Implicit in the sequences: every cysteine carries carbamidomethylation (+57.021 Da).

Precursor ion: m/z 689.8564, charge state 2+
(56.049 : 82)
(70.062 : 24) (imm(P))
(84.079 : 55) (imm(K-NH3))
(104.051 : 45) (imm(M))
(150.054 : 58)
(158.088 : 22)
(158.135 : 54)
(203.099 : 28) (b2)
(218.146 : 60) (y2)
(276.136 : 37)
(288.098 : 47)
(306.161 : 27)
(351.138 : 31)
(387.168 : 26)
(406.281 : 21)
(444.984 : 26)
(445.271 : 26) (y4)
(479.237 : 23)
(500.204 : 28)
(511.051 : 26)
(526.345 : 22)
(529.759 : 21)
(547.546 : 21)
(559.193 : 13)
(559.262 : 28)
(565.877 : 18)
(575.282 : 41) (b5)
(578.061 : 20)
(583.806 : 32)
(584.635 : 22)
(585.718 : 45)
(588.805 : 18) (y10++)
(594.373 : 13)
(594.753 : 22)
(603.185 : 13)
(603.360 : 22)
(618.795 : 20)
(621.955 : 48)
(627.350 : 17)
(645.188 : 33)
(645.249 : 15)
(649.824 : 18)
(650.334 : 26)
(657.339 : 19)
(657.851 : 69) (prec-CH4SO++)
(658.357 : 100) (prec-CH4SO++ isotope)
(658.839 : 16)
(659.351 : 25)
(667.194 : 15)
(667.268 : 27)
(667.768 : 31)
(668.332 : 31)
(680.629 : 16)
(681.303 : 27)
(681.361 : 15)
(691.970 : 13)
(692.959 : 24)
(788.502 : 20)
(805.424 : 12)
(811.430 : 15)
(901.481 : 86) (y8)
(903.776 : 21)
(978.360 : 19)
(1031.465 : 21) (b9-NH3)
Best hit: TTM[+15.9949]KPLMDNIAK
Confidence: fair
Runners-up: TTMKPLM[+15.9949]DNIAK (speculative)
The peaks do not settle the modification site.

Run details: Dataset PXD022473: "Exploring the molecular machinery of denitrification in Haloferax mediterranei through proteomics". organism=Haloferax mediterranei ATCC 33500. Experimental condition: strain: R-4 (ATCC 33500); material: membrane fraction (detergent micelles); genotype: wild type; treatment: anaerobic with 50 mM nitrate (denitrifying); time: 6 days anaerobic incubation; medium: 20% salt water with 0.5% yeast extract; extract: Triton X-100 solubilised membrane proteins; method: reversed-phase peptide LC, positive ESI QTOF, Auto MS/MS. Protein digestion was performed with trypsin. Fragmentation method: CID.